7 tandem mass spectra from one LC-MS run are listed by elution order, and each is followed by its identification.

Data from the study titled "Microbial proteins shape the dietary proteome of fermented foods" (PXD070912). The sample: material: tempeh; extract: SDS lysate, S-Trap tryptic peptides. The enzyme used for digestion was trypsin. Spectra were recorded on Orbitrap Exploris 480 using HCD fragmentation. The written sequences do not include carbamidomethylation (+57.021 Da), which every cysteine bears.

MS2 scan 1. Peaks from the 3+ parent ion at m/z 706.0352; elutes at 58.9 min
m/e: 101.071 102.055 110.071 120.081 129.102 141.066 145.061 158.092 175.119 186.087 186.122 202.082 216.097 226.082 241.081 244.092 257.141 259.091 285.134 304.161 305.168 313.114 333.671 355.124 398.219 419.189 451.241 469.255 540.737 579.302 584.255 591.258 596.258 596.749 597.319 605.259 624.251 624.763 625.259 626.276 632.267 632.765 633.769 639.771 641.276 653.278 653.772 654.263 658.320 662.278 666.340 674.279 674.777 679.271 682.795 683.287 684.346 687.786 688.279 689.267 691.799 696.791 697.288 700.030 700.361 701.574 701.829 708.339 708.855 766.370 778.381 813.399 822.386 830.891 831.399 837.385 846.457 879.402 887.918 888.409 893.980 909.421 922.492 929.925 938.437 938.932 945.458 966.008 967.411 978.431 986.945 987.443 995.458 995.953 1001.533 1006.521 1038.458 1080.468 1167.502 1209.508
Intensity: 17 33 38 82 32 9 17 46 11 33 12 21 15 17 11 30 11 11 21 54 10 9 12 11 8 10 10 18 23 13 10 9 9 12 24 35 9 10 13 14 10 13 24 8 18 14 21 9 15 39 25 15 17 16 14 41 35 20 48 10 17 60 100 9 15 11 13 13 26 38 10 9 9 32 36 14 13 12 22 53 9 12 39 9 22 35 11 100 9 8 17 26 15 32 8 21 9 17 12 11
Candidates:
* NASGGSLDRDIALAEIEKEK (prob. 90%)
Fragment matches: 846.46: y7 | 893.98: y16++ | 922.49: y17++ | 966.01: y18++ | 1001.53: y19++ | 186.09: b2 | 129.10: y1-H2O | 313.11: b4-NH3 | 158.09: a2 | 700.03: precursor-H2O+++ | 700.36: precursor-NH3+++ | 102.06: imm. E
Probably co-isolated: HFLAQSFNTNEDTAEKLRSPDDER/4 at m/z 705.83, with 175.12: y1 | 285.13: b2 | 304.16: y2 | 398.22: b3 | 419.19: y3 | 469.26: b4 | 684.35: b6 | 945.46: b8

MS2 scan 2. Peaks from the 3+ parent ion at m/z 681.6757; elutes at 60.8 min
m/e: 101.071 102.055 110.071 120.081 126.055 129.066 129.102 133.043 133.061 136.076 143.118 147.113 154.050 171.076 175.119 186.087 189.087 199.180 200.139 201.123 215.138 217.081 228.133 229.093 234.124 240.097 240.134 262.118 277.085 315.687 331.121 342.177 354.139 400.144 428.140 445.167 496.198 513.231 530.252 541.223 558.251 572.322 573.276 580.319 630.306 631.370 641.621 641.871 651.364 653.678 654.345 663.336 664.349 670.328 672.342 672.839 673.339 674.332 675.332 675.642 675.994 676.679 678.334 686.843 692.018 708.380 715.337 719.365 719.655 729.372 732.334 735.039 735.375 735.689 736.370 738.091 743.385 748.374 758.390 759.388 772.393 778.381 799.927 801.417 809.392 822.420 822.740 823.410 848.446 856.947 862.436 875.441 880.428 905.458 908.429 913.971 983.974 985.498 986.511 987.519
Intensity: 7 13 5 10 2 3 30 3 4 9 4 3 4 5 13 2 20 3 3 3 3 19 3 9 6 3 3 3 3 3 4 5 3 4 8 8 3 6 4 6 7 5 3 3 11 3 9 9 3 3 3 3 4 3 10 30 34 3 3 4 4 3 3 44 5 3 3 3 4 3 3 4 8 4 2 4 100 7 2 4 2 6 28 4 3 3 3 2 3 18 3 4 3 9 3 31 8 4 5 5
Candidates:
* SENNIILNAEEEENLRR (prob. 99%)
Fragment matches: 175.12: y1 | 573.28: y9++ | 630.31: y10++ | 686.84: y11++ | 743.39: y12++ | 799.93: y13++ | 856.95: y14++ | 913.97: y15++ | 217.08: b2 | 331.12: b3 | 445.17: b4 | 558.25: b5 | 678.33: y11-NH3++ | 905.46: y15-NH3++ | 428.14: b4-NH3 | 541.22: b5-NH3 | 189.09: a2 | 530.25: a5 | 675.99: precursor-NH3+++ | 186.09: int. NA | 200.14: int. NI-CO | 228.13: int. NI | 229.09: int. NN | 342.18: int. NNI | 102.06: imm. E

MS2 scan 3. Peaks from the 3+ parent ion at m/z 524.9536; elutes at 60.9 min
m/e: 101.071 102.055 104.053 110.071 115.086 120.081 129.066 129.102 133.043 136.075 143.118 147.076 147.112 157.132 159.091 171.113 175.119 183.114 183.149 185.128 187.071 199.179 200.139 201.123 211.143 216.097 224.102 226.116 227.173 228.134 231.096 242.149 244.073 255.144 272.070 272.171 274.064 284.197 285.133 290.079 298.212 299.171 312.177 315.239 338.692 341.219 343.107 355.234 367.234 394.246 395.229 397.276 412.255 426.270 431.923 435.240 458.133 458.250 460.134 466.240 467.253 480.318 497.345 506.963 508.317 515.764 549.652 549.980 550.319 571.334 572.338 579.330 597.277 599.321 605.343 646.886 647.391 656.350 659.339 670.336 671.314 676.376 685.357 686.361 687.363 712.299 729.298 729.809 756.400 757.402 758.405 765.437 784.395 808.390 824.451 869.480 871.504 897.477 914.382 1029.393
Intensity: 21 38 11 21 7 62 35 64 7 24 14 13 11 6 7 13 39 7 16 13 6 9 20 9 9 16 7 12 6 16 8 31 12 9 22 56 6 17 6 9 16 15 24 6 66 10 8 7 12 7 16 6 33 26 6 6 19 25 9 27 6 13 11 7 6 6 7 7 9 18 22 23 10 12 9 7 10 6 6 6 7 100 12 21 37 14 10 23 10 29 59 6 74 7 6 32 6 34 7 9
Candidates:
* AEREALGGLPLYQR (prob. 90%)
Fragment matches: 175.12: y1 | 466.24: y3 | 676.38: y5 | 338.69: y5++ | 395.23: y6++ | 784.40: b8 | 897.48: b9 | 756.40: a8 | 869.48: a9 | 228.13: int. LGG | 242.15: int. ALG | 299.17: int. ALGG | 341.22: int. LGGL | 101.07: imm. Q | 102.06: imm. E | 136.08: imm. Y

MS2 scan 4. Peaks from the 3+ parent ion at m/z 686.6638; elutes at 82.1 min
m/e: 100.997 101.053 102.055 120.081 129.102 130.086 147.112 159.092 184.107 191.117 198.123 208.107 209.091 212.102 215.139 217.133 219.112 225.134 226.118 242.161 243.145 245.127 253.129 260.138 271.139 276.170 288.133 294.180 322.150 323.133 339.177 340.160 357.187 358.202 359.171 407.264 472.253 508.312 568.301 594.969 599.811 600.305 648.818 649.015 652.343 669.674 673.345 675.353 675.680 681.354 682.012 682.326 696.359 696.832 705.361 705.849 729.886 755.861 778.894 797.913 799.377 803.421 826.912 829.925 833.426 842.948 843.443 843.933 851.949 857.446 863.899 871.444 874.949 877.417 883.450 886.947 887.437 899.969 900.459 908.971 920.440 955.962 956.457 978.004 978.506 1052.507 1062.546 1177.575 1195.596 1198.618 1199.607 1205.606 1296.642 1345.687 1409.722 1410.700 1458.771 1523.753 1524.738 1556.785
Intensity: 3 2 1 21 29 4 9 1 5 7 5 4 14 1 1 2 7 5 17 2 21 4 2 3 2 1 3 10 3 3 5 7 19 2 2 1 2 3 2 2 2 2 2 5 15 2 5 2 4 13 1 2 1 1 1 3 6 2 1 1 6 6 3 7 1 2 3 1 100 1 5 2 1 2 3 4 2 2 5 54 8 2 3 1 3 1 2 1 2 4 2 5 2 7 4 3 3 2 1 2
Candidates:
* FALESFWDGKSSAEDLQK (prob. 90%)
Fragment matches: 147.11: y1 | 877.42: y8 | 1062.55: y10 | 1177.58: y11 | 682.33: y12++ | 755.86: y13++ | 799.38: y14++ | 863.90: y15++ | 920.44: y16++ | 955.96: y17++ | 219.11: b2 | 129.10: y1-H2O | 130.09: y1-NH3 | 191.12: a2 | 102.06: imm. E | 120.08: imm. F | 159.09: imm. W | 956.46: y17++ iso1
Probably co-isolated: NKNPFLFGSNRFETLFK/3 at m/z 687.03, with 243.15: b2 | 294.18: y2 | 357.19: b3 | 407.26: y3 | 508.31: y4 | 1198.62: y10 | 1345.69: y11 | 1458.77: y12

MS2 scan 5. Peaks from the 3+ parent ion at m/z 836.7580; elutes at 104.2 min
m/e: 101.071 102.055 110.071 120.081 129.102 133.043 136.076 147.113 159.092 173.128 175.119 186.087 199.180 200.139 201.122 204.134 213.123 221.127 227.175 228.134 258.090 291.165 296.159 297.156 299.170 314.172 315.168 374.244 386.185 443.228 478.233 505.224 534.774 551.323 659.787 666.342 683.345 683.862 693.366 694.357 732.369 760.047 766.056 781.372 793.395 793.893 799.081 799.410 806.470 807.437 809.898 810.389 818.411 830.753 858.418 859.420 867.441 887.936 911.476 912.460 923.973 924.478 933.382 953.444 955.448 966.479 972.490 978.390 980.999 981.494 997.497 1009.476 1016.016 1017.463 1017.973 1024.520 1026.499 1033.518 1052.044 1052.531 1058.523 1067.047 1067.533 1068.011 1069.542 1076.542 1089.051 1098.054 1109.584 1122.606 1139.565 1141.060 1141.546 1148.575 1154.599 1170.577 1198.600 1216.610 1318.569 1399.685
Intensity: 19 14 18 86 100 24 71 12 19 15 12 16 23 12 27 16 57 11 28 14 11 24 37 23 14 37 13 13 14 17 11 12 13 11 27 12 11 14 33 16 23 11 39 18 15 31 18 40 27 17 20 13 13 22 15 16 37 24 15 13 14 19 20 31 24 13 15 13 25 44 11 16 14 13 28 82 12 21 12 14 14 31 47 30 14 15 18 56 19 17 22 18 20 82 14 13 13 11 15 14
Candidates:
* (+42.01)-AVTFSNLHTESGLKSLDDFLSGK (prob. 99%)
Fragment matches: 147.11: y1 | 204.13: y2 | 291.17: y3 | 551.32: y5 | 666.34: y6 | 781.37: y7 | 981.49: y9 | 1109.58: y10 | 683.86: y13++ | 867.44: y16++ | 923.97: y17++ | 981.00: y18++ | 1024.52: y19++ | 1098.05: y20++ | 732.37: y20+++ | 1148.58: y21++ | 766.06: y21+++ | 799.08: y22+++ | 213.12: b2 | 314.17: b3 | 912.46: b8 | 1399.69: b13 | 129.10: y1-H2O | 858.42: y16-H2O++ | 972.49: y18-NH3++ | 1016.02: y19-NH3++ | 1089.05: y20-H2O++ | 1139.57: y21-H2O++ | 296.16: b3-H2O | 443.23: b4-H2O | 799.41: b15-NH3++ | 830.75: precursor-H2O+++ | 297.16: int. SNL-H2O | 315.17: int. SNL | 102.06: imm. E | 110.07: imm. H | 120.08: imm. F | 924.48: y17++ iso1

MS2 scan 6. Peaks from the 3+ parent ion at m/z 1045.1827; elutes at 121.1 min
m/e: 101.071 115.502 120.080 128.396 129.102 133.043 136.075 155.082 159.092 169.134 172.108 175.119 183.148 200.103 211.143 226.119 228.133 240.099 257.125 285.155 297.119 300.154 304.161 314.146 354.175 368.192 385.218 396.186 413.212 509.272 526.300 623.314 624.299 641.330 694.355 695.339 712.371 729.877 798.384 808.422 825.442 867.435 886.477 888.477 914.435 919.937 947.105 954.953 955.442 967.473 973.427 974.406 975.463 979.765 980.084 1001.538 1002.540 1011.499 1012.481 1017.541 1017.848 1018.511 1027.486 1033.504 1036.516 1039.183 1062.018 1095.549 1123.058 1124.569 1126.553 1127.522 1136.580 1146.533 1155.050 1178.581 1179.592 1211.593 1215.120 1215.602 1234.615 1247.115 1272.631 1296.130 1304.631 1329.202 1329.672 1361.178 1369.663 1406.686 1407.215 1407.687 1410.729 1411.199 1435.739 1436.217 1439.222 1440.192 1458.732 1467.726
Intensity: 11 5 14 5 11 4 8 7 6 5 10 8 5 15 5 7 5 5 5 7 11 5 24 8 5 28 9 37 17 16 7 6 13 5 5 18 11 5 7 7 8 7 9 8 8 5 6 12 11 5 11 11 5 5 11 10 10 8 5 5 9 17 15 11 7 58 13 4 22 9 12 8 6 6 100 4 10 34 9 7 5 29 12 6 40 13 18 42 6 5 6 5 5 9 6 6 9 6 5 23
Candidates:
* QAGGVLDAIGETIAEIAETTRVM(+15.99)VSGEDER (prob. 99%)
Fragment matches: 175.12: y1 | 304.16: y2 | 396.19: y7++ | 798.38: y14++ | 954.95: y17++ | 1062.02: y19++ | 1126.55: y20++ | 1155.05: y21++ | 1211.59: y22++ | 1247.12: y23++ | 1304.63: y24++ | 1361.18: y25++ | 1439.22: y27++ | 1467.73: y28++ | 200.10: b2 | 257.13: b3 | 314.15: b4 | 413.21: b5 | 526.30: b6 | 641.33: b7 | 712.37: b8 | 825.44: b9 | 1011.50: b11 | 1123.06: y21-CH4SO++ | 1146.53: y21-NH3++ | 1179.59: y22-CH4SO++ | 1215.12: y23-CH4SO++ | 1272.63: y24-CH4SO++ | 1296.13: y24-NH3++ | 1407.22: y27-CH4SO++ | 1458.73: y28-H2O++ | 240.10: b3-NH3 | 297.12: b4-NH3 | 509.27: b6-NH3 | 623.31: b7-H2O | 624.30: b7-NH3 | 694.36: b8-H2O | 695.34: b8-NH3 | 808.42: b9-NH3 | 1095.55: b12-NH3 | 1407.69: b15-H2O | 1406.69: b28-H2O++ | 101.07: a1 | 172.11: a2 | 385.22: a5 | 1039.18: precursor-H2O+++ | 285.16: int. AGGV | 300.15: int. LDA

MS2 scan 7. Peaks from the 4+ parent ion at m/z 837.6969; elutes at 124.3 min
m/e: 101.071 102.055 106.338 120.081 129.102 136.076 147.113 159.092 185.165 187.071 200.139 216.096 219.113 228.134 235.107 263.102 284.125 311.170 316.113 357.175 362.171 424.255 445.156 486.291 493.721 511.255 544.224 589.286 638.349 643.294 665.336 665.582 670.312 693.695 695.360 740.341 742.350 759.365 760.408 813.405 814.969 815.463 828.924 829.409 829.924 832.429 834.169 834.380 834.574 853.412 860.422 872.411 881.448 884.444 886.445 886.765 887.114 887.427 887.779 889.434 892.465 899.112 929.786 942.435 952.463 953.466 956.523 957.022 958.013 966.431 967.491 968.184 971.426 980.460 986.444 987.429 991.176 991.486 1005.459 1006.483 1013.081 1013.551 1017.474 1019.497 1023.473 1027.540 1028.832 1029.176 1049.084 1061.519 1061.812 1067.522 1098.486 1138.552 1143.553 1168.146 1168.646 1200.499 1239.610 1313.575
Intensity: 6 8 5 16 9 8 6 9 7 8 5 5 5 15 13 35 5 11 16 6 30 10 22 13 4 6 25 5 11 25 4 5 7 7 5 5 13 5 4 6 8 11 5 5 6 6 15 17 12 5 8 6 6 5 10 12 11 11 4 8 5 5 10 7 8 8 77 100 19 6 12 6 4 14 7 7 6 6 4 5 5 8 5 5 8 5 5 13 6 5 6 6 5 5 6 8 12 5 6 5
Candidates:
* (+42.01)-SGEEVVVAAEPAAAIPGEPMDIMTALQLVLRK (prob. 90%)
Fragment matches: 147.11: y1 | 814.97: y14++ | 956.52: y17++ | 1168.15: y22++ | 187.07: b2 | 316.11: b3 | 445.16: b4 | 544.22: b5 | 643.29: b6 | 813.41: b8 | 884.44: b9 | 129.10: y1-H2O | 200.14: y3-NH3++ | 102.06: a1 | 284.13: int. PGE | 311.17: int. PAAA | 424.26: int. PAAAI | 101.07: imm. Q | 815.46: y14++ iso1 | 957.02: y17++ iso1 | 1168.65: y22++ iso1